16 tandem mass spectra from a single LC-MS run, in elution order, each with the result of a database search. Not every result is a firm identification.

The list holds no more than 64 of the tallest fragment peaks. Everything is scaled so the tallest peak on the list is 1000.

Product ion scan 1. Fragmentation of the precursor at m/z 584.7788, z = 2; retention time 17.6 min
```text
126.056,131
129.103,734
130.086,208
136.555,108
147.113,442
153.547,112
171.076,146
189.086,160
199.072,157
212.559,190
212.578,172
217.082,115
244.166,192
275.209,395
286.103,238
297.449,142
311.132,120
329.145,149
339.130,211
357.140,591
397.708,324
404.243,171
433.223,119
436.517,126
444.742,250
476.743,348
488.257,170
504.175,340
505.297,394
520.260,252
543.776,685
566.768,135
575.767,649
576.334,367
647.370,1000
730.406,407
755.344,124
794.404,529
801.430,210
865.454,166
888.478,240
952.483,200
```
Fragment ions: y1 +K (147.113); y2 +K (275.209); y3 +E (404.243); y4 +T (505.297); y5 +A (576.334); y6 +A (647.370); y7 +M[Oxidation] (794.404); y7²⁺ (397.708); y8 +A (865.454); y8²⁺ (433.223); y9 +S (952.483); y9²⁺ (476.743); y10²⁺ +S (520.260); b2 +ES (217.082); y1-H2O (129.103); y1-NH3 (130.086); y7-CH4SO (730.406); y9-CH4SO (888.478); y9-CH4SO²⁺ (444.742); y10-CH4SO²⁺ (488.257); b2-H2O (199.072); b3-H2O (286.103); b4-H2O (357.140); b5-H2O (504.175); a2 (189.086); prec-H2O²⁺ (575.767)
Rank 1: ESSAM[Oxidation]AATEKK
Conf.: 0.99
PTMs: oxidation on M5
Precursor mass error: -0.9 ppm
Species: Mus musculus
Stretches of unproven order: none

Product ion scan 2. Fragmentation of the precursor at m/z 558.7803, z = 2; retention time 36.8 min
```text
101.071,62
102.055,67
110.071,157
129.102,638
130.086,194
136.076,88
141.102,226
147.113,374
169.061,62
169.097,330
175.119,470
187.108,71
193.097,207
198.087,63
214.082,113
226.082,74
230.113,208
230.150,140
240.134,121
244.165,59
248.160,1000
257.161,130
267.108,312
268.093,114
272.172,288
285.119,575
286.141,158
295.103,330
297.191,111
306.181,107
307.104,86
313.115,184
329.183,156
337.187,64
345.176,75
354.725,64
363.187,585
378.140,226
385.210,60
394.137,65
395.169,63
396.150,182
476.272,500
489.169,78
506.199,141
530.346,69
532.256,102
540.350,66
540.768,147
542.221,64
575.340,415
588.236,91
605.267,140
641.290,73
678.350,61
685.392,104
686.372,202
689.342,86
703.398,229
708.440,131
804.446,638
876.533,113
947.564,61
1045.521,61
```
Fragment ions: y1 +K (147.113); y2 +T (248.160); y3 +D (363.187); y4 +I (476.272); y5 +V (575.340); y6 +Q (703.398); y7 +T (804.446); y10 +D[Dehydrated]GS (1045.521); b2 +AD[Dehydrated] (169.061); b3 +G (226.082); b4 +S (313.115); b6 +TQ (542.221); b7 +V (641.290); y1-H2O (129.102); y1-NH3 (130.086); y2-H2O (230.150); y3-H2O (345.176); y6-H2O (685.392); y6-NH3 (686.372); b4-H2O (295.103); b5-H2O (396.150); a3 (198.087); a4 (285.119); int(TQ) (230.113); int(TQV) (329.183); Imm-Q (101.071)
Rank 1: AD[Dehydrated]GSTQVIDTK
Conf.: 0.85
PTMs: dehydration on D2
Precursor mass error: +0.2 ppm
Species: Mus musculus
Stretches of unproven order: none

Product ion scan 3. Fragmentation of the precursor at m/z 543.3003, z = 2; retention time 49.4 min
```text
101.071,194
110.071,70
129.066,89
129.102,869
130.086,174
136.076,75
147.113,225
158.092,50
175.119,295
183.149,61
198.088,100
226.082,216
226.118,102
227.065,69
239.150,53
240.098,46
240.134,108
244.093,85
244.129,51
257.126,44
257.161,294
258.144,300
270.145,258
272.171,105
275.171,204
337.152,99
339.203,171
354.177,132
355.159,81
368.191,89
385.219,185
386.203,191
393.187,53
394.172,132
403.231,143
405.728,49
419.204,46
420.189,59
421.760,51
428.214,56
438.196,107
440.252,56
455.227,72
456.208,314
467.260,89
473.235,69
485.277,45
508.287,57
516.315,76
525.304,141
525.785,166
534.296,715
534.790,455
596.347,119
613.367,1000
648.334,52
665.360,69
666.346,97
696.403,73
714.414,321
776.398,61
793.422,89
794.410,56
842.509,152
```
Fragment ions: y1 +K (147.113); y2 +Q (275.171); y3 +Q (403.231); y4 +L (516.315); y5 +P (613.367); y6 +T (714.414); y7 +K (842.509); y7²⁺ (421.760); b2 +QD (244.093); b4 +KT (473.235); y1-H2O (129.102); y1-NH3 (130.086); y2-H2O (257.161); y2-NH3 (258.144); y3-H2O (385.219); y3-NH3 (386.203); y6-H2O (696.403); b2-H2O (226.082); b2-NH3 (227.065); b3-H2O (354.177); b3-NH3 (355.159); b4-H2O (455.227); b4-NH3 (456.208); b6-H2O (665.360); b6-NH3 (666.346); b7-H2O (793.422); b7-NH3 (794.410); a1 (101.071); prec-H2O²⁺ (534.296); prec-NH3²⁺ (534.790); int(DK) (244.129); int(QQ) (257.126); int(PLQ) (339.203); int(TPLQ) (440.252); int(PLQQ) (467.260)
Rank 1: QDKTPLQQK
Conf.: 0.99
PTMs: none
Precursor mass error: -1.5 ppm
Species: Mus musculus
Stretches of unproven order: Q1-D2

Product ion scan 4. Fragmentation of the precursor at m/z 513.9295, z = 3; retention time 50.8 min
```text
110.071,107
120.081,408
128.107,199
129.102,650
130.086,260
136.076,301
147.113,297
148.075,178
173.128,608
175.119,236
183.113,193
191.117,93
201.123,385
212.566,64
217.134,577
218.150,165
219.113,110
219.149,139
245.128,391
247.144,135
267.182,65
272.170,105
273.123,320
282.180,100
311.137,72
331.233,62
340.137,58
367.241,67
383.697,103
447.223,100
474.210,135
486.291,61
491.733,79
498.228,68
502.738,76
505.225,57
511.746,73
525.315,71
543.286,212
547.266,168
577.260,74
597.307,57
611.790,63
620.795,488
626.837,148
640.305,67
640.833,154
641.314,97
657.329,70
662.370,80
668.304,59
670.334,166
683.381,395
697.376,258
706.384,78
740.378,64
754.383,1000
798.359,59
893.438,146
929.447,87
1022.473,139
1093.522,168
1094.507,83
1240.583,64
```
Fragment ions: y1 +K (147.113); y2 +A (218.150); y3 +L (331.233); y5 +GH (525.315); y6 +H (662.370); y8 +GC[Propionamide] (893.438); y8²⁺ (447.223); y9 +E (1022.473); y9²⁺ (511.746); y10 +A (1093.522); y10²⁺ (547.266); y11 +F (1240.583); y11²⁺ (620.795); y12²⁺ +V (670.334); b2 +VT (201.123); y1-H2O (129.102); y1-NH3 (130.086); y9-H2O²⁺ (502.738); y11-H2O²⁺ (611.790); b2-H2O (183.113); b3-H2O (282.180); a2 (173.128); Imm-H (110.071); Imm-F (120.081)
Rank 1: VTVFAEGC[Propionamide]HGHLAK
Conf.: 0.75

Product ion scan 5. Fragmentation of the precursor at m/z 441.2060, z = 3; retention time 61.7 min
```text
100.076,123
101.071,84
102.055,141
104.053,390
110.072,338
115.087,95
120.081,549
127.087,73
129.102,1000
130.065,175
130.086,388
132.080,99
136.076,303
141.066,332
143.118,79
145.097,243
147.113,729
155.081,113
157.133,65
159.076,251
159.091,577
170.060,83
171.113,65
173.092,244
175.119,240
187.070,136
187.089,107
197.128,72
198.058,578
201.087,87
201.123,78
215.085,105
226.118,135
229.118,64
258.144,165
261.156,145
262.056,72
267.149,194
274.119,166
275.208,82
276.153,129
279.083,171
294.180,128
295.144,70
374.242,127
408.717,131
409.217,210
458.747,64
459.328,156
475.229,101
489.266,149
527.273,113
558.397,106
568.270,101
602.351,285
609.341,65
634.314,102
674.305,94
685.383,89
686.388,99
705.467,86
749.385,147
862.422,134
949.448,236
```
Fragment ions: y1 +K (147.113); y2 +E (276.153); y5 +SRD (634.314); y7 +S[Formyl]L (862.422); y8 +S (949.448); y8²⁺ (475.229); y9²⁺ +W (568.270); b2 +AD (187.070); y1-H2O (129.102); y1-NH3 (130.086); y2-H2O (258.144); y3-H2O²⁺ (187.089); a2 (159.076); Imm-E (102.055); Imm-W (159.091)
Rank 1: ADWSS[Formyl]LSRDEK
Conf.: 0.80
Alternative assignments: ADWSSLS[Formyl]RDEK [0.05]
Species: Mus musculus

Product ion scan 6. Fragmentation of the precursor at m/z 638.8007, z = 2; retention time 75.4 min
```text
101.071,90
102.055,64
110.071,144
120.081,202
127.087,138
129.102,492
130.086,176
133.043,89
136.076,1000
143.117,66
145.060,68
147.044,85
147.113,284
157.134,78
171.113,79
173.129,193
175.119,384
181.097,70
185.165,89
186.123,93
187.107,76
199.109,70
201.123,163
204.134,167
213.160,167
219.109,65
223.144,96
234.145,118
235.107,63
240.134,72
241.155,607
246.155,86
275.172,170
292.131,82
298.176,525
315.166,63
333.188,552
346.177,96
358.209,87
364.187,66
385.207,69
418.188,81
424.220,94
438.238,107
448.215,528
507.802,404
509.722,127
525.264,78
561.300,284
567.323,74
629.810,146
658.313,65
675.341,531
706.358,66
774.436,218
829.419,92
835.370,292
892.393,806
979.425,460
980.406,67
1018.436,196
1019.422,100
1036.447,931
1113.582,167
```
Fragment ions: y1 +R (175.119); y2 +A (246.155); y3 +S (333.188); y4 +D (448.215); y5 +L (561.300); y6 +N (675.341); y7 +C[Carbamidomethyl] (835.370); y7²⁺ (418.188); y8 +G (892.393); y9 +S (979.425); y10 +G (1036.447); b2 +[Formyl]-VI (241.155); b3 +G (298.176); b4 +S (385.207); y6-NH3 (658.313); y10-H2O (1018.436); y10-NH3 (1019.422); y10-H2O²⁺ (509.722); b2-H2O (223.144); b5-H2O (424.220); a2 (213.160); int(IG-CO) (143.117); int(GS) (145.060); int(IG) (171.113); int(IGSG) (315.166); Imm-C(cam) (133.043)
Rank 1: [Formyl]-VIGSGC[Carbamidomethyl]NLDSAR
Conf.: 0.80

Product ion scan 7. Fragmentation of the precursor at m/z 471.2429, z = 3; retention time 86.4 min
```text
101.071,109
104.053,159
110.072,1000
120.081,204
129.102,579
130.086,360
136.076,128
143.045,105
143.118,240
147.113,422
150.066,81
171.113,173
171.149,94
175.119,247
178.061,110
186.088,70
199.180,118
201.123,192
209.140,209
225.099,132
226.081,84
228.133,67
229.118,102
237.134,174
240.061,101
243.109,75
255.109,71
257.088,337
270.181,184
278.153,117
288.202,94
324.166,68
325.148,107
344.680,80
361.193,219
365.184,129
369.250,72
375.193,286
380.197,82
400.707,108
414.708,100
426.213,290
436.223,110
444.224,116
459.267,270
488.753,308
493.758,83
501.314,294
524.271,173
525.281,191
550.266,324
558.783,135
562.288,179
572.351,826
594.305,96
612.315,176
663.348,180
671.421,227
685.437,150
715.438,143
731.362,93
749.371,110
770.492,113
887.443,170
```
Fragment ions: y1 +K (147.113); y2 +M (278.153); y3 +S (365.184); y4 +A (436.223); y5 +N (550.266); y6 +L (663.348); y7²⁺ +H (400.707); y8 +S (887.443); y8²⁺ (444.224); y9²⁺ +V (493.758); y10²⁺ +H (562.288); b3 +[Formyl]-FIH (426.213); b4 +V (525.281); b5 +S (612.315); b6 +H (749.371); b6²⁺ (375.193); b8²⁺ +LN (488.753); b9²⁺ +A (524.271); y1-H2O (129.102); y1-NH3 (130.086); b5-H2O (594.305); b6-H2O (731.362); b10-H2O²⁺ (558.783); int(NA) (186.088); int(HV-CO) (209.140); int(SH) (225.099); int(LN) (228.133); int(HV) (237.134); int(HVS) (324.166); Imm-M (104.053); Imm-H (110.072); Imm-F (120.081)
Rank 1: [Formyl]-FIHVSHLNASMK
Conf.: 0.85
PTMs: formylation on the N-terminus
Precursor mass error: -0.7 ppm
Species: Mus musculus
Stretches of unproven order: F1-I2

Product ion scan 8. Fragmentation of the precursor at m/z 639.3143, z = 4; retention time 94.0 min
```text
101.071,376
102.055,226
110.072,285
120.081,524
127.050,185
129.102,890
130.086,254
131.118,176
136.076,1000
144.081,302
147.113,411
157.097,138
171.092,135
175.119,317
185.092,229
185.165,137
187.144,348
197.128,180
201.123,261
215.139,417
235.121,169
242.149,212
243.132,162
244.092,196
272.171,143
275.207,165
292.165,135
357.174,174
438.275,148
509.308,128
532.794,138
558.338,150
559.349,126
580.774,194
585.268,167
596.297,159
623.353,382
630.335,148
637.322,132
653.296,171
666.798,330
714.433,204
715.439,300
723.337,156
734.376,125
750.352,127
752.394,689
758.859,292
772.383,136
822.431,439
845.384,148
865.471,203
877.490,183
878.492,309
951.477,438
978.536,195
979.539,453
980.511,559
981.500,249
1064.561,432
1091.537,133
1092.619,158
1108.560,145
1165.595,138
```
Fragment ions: y1 +K (147.113); y2 +K (275.207); y3 +Y (438.275); y4 +A (509.308); y5 +N (623.353); y6 +E (752.394); y7 +I (865.471); y8 +D (980.511); y9 +Q (1108.560); y14²⁺ (822.431); b11²⁺ (585.268); b12²⁺ +Y (666.798); b13²⁺ +L (723.337); y1-H2O (129.102); y1-NH3 (130.086); y6-H2O (734.376); y9-NH3 (1091.537); Imm-Q (101.071); Imm-E (102.055); Imm-H (110.072); Imm-Y (136.076)
Rank 1: GDPHEM[Oxidation]KVTSAYLQDIENAYKK as its M+1 isotope
Conf.: 0.80
Alternative assignments: GDP[Oxidation]HEMKVTSAYLQDIENAYKK as its M+1 isotope [0.15]
Species: Mus musculus

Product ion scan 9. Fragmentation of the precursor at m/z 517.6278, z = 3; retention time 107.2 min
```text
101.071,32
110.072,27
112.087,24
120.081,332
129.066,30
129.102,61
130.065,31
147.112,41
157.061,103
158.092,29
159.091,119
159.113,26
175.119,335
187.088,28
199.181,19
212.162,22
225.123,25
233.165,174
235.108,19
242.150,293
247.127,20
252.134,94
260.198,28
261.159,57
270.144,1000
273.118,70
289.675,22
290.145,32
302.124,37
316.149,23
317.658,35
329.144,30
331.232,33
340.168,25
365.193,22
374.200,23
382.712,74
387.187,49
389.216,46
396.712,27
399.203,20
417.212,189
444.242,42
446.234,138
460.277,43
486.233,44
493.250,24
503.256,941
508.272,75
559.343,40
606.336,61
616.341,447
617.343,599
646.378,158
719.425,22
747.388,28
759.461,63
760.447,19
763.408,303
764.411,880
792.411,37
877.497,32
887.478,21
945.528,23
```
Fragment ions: y1 +K (147.112); y2 +L (260.198); y3 +A (331.232); y4 +E (460.277); y5 +V (559.343); y6 +S (646.378); y7 +L (759.461); y8 +W (945.528); b3 +K[Formyl]AH (365.193); b4 +Q (493.250); b4²⁺ (247.127); b5 +L (606.336); b6 +W (792.411); b6²⁺ (396.712); b7-H2O (887.478); b7-H2O²⁺ (444.242); a1 (129.102); Imm-Q (101.071); Imm-H (110.072); Imm-W (159.091)
Rank 1: K[Formyl]AHQLWLSVEALK
Conf.: 0.30
Alternative assignments: [Formyl]-KAHQLWLSVEALK [0.05]

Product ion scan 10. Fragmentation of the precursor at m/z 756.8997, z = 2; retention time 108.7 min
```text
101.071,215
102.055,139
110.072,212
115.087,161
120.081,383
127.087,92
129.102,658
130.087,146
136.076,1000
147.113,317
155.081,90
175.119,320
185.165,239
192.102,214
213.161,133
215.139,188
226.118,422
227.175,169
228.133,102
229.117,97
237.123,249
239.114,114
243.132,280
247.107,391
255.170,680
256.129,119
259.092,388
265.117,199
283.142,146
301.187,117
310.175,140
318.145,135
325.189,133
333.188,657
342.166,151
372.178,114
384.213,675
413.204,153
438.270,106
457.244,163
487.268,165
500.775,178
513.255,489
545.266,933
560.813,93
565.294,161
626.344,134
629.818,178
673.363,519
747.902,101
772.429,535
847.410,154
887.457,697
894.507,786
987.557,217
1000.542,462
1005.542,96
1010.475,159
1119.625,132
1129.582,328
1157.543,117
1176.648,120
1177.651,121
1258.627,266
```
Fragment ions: y1 +R (175.119); y3 +GT (333.188); y5 +PD (545.266); y6 +K (673.363); y7 +V (772.429); y8 +D (887.457); y9 +L (1000.542); y9²⁺ (500.775); y10 +E (1129.582); y10²⁺ (565.294); y11 +E (1258.627); y11²⁺ (629.818); b2 +[Formyl]-II (255.170); b3 +E (384.213); b4 +E (513.255); b5 +L (626.344); a2 (227.175); int(IE-CO) (215.139); int(LD) (229.117); int(IE) (243.132); int(EE) (259.092); int(IEE) (372.178); Imm-E (102.055)
Rank 1: [Formyl]-IIEELDVKPDGTR
Conf.: 0.85
PTMs: formylation on the N-terminus
Precursor mass error: +1.1 ppm
Species: Mus musculus
Stretches of unproven order: I1-I2, P9-D10, G11-T12

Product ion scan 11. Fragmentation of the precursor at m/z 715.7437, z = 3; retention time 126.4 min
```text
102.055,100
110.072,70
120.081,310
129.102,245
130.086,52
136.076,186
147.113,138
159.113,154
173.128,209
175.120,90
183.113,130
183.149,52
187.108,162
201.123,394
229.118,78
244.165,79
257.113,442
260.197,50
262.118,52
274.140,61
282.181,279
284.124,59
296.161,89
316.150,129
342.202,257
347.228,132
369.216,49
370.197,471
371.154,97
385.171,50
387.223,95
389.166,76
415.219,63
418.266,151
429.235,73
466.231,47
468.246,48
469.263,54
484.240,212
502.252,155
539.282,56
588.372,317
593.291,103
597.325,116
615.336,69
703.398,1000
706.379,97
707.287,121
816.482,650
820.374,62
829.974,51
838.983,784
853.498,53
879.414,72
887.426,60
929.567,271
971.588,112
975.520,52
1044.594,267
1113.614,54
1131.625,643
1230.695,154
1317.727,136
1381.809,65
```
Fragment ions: y1 +K (147.113); y9 (971.588); y13 (1381.809); y16²⁺ +PPT (838.983); b2 +[Formyl]-VE (257.113); b3 +L (370.197); b4 +V (469.263); y1-H2O (129.102); y1-NH3 (130.086); y16-H2O²⁺ (829.974); a2 (229.118); a3 (342.202); int(PPT) (296.161); int(PPTPAE) (593.291); Imm-E (102.055)
Rank 1: [Formyl]-VELVPPTPAEIPTAIQSVKK
Conf.: 0.35

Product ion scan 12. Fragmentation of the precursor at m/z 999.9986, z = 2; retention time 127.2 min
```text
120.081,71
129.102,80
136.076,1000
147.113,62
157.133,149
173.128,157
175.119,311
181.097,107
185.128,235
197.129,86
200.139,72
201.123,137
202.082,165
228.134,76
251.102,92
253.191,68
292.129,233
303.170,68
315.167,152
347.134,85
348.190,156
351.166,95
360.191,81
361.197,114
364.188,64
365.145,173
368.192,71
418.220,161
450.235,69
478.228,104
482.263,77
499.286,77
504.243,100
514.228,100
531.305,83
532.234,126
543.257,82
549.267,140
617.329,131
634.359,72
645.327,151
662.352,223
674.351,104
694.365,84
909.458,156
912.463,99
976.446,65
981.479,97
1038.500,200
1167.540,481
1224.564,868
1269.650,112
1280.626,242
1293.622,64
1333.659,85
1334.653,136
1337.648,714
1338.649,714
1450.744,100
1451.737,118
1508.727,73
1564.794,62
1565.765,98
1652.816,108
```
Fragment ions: none made
Rank 1: unknown

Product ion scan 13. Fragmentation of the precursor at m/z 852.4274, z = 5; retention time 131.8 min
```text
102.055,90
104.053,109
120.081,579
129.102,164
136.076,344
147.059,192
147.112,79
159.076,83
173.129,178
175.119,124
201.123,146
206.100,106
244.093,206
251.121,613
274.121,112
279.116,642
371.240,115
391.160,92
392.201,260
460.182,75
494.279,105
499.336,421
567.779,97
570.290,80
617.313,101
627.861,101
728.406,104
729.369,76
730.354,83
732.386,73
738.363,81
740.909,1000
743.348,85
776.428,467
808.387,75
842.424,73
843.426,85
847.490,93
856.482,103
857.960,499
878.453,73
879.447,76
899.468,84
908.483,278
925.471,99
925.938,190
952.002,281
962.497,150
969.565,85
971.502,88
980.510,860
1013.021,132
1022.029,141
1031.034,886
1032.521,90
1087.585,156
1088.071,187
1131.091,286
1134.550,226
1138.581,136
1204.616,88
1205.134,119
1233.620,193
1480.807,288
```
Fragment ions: y1 +R (175.119); y3 +PV (371.240); y4 +K (499.336); y6 +ND (728.406); y11²⁺ (627.861); y13 +PE (1480.807); y13²⁺ (740.909); y13³⁺ (494.279); y14²⁺ +A (776.428); y15²⁺ +Y (857.960); y16²⁺ +T (908.483); y17²⁺ +S (952.002); y18²⁺ +G (980.510); y19²⁺ +T (1031.034); y20²⁺ +I (1087.585); y21²⁺ +S (1131.091); y22²⁺ +F (1204.616); b2 +MF (279.116); b3 +I (392.201); b8 (962.497); b10 +GD (1134.550); b10²⁺ (567.779); b11 +V (1233.620); b11²⁺ (617.313); b16²⁺ (925.938); y18-H2O²⁺ (971.502); y19-H2O²⁺ (1022.029); a2 (251.121); int(TG) (159.076); int(SL-CO) (173.129); int(SL) (201.123); int(NE) (244.093); int(VC[Propionamide]) (274.121); int(NEF) (391.160); Imm-E (102.055); Imm-M (104.053); Imm-F (120.081); Imm-Y (136.076)
Rank 1: MFIIDKVDGDVC[Propionamide]SLNEFSITGSTYAPEGEVLKNDKPVR
Conf.: 0.70

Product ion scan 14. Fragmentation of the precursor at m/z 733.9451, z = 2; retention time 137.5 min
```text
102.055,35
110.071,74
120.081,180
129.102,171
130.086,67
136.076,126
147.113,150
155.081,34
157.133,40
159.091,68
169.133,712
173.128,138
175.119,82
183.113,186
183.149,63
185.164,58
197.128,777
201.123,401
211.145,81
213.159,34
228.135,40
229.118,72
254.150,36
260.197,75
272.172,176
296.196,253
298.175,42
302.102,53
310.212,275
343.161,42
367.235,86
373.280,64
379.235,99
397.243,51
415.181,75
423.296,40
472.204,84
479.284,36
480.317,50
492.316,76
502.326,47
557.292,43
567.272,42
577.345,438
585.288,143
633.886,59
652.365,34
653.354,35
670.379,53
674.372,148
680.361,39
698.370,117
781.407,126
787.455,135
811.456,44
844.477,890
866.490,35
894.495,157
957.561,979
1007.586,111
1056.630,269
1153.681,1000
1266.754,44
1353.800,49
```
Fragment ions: y1 +K (147.113); y2 +L (260.197); y3 +L (373.280); y4 +E (502.326); y5 +D[Carbamidomethyl] (674.372); y6 +L (787.455); y7 +G (844.477); y8 +I (957.561); y8²⁺ (479.284); y9 +V (1056.630); y10 +P (1153.681); y10²⁺ (577.345); y11²⁺ +L (633.886); y12 +S (1353.800); b2 +IS (201.123); y1-H2O (129.102); y1-NH3 (130.086); b2-H2O (183.113); b3-H2O (296.196); b5-H2O (492.316); a2 (173.128); int(PV-CO) (169.133); int(LP-CO) (183.149); int(VI-CO) (185.164); int(PV) (197.128); int(LP) (211.145); int(VI) (213.159); int(SLP) (298.175); int(LPV) (310.212); int(GLD[Carbamidomethyl]) (343.161); int(PVIG) (367.235); int(SLPV) (397.243); int(LD[Carbamidomethyl]E) (415.181); int(LPVI) (423.296); int(GLD[Carbamidomethyl]E) (472.204); int(PVIGL) (480.317); int(PVIGLD[Carbamidomethyl]) (652.365); Imm-E (102.055)
Rank 1: ISLPVIGLD[Carbamidomethyl]ELLK
Conf.: 0.70

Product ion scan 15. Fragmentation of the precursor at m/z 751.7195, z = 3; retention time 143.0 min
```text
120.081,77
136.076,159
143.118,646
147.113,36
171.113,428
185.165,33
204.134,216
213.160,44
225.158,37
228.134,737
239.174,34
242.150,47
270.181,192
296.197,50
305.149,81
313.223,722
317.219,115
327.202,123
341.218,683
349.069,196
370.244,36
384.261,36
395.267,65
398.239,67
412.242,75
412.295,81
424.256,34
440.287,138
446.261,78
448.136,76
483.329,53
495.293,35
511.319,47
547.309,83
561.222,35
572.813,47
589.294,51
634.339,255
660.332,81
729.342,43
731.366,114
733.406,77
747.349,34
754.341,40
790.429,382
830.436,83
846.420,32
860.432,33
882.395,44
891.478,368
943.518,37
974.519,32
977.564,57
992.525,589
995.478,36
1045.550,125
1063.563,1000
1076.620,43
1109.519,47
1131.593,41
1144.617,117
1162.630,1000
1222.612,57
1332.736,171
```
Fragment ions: y6 (754.341); y7 +Q (882.395); y8 +L (995.478); y9 +N (1109.519); y10 +L (1222.612); b2 +[Formyl]-IY (305.149); b10 (1144.617); Imm-F (120.081); Imm-Y (136.076)
Rank 1: [Formyl]-IYLTADNLVLNLQDESFTR
Conf.: 0.40

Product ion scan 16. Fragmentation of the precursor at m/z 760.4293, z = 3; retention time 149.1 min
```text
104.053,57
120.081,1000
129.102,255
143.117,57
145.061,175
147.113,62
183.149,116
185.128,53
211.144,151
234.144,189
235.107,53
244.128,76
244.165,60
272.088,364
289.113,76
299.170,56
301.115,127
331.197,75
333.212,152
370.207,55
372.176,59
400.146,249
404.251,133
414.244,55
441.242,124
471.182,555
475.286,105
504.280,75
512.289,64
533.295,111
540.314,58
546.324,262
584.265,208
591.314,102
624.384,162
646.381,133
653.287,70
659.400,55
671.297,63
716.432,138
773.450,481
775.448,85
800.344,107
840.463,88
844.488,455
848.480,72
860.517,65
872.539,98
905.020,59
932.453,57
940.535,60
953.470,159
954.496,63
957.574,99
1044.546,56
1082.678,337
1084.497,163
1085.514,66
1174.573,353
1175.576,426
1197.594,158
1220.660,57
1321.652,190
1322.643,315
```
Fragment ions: y1 +K (147.113); y2 +P (244.165); y3 +S (331.197); y5 +TT (533.295); y6 +L (646.381); y8 +IL (872.539); y10 +PL (1082.678); b3 +[Formyl]-ELT (372.176); b8 (953.470); b9 +M (1084.497); b10 +I (1197.594); y1-H2O (129.102); Imm-M (104.053)
Rank 1: [Formyl]-ELTLM[Oxidation]ALHMIPLILLTTSPK
Conf.: 0.35

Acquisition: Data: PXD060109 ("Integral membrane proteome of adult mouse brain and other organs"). The sample under study is from Mus musculus. Sample details: genotype: wild type; material: skeletal muscle; extract: integral membrane fraction (carbonate-extracted); time: adult. Digestion of the proteins employed trypsin.